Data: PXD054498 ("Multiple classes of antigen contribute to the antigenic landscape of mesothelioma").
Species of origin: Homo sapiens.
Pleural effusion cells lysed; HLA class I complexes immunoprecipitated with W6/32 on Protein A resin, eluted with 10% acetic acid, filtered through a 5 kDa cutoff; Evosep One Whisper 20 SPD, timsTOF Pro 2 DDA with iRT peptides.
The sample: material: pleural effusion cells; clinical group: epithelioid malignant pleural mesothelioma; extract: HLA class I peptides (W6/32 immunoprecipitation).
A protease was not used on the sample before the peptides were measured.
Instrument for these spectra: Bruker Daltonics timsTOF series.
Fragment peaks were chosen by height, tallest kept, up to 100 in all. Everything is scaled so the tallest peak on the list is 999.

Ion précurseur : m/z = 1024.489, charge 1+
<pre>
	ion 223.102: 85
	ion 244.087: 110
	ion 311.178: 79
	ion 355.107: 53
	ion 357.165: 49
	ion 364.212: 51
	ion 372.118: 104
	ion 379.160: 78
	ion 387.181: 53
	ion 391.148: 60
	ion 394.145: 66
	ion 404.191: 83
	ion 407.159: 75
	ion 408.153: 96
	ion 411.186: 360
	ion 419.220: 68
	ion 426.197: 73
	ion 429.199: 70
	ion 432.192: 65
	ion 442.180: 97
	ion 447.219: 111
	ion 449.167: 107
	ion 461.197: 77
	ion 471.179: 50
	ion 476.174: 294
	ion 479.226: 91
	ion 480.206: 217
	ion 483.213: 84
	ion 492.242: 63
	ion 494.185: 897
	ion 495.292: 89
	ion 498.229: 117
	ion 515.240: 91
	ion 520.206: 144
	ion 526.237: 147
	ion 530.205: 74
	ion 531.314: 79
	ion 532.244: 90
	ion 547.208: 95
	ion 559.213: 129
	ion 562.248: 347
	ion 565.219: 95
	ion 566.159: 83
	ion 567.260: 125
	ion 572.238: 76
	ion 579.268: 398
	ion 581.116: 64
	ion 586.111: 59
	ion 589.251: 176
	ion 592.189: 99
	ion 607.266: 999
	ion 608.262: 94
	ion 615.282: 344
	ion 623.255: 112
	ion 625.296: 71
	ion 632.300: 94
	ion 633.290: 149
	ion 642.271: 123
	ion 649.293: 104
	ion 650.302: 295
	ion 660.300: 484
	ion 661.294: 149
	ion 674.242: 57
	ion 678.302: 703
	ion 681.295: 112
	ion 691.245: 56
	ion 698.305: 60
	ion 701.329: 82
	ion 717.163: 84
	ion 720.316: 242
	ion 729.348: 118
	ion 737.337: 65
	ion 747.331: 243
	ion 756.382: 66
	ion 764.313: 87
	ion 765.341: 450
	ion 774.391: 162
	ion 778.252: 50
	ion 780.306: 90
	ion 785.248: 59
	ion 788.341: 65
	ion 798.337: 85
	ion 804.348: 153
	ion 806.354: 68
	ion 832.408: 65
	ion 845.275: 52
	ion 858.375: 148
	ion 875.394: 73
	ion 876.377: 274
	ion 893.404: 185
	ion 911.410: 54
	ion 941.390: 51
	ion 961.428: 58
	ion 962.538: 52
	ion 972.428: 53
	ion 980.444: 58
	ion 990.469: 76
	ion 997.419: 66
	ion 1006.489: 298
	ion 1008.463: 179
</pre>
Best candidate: SYQDLASQI
Match confidence: firm
PTMs: none
Chemical formula: C44H69N11O17
Share of listed intensity explained: 47%
Bonds covered: 7 of 8
Source protein: ATP-binding cassette sub-family D member 1 (ABCD1, P33897)
Taxon: Homo sapiens
Measured neutral mass: 1023.482 Da
Order taken from the database: S1-Y2
What each peak is: 531.314 y5, 774.391 y7, 379.160 b3, 494.185 b4, 607.266 b5, 678.302 b6, 765.341 b7, 893.404 b8, 756.382 y7-H2O, 476.174 b4-H2O, 589.251 b5-H2O, 660.300 b6-H2O, 661.294 b6-NH3, 747.331 b7-H2O, 875.394 b8-H2O, 876.377 b8-NH3, 223.102 a2, 579.268 a5, 650.302 a6, 737.337 a7, 1006.489 p-H2O, 387.181 int(DLAS), 407.159 int(YQD), 608.262 b5 isotope